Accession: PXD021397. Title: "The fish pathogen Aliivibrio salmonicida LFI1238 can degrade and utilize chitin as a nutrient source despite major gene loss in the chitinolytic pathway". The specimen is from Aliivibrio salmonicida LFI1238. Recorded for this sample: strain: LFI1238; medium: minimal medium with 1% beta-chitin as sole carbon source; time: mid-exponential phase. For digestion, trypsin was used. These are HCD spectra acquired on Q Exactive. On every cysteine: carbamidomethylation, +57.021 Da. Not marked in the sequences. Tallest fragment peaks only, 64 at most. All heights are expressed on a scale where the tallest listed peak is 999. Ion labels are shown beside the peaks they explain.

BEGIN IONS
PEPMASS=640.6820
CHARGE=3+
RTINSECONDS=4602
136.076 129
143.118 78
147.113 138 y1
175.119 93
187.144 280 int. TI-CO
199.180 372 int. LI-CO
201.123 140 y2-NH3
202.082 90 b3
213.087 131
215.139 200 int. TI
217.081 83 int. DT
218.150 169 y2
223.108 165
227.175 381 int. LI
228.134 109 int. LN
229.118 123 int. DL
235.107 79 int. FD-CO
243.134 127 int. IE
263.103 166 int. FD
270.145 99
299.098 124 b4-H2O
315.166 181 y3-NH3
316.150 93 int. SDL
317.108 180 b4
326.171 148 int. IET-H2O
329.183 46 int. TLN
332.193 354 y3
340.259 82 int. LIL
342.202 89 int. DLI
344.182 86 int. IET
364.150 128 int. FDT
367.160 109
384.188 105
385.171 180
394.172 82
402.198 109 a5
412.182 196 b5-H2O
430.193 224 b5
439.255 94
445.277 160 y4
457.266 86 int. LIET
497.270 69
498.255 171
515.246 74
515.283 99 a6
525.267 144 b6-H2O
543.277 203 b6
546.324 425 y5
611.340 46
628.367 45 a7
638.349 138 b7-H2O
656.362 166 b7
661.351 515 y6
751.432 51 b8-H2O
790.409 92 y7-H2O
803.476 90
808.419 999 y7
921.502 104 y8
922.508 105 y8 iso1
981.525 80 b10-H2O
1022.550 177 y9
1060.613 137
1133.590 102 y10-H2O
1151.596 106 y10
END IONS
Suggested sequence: GGSDLILIETIFDTLNAK
Match confidence: very high
Modified residues: none | Monoisotopic mass: 1919.0252 Da | Matched intensity: 82% | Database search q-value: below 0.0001 | Taxon: Aliivibrio salmonicida | Precursor neutral mass: 1919.024 Da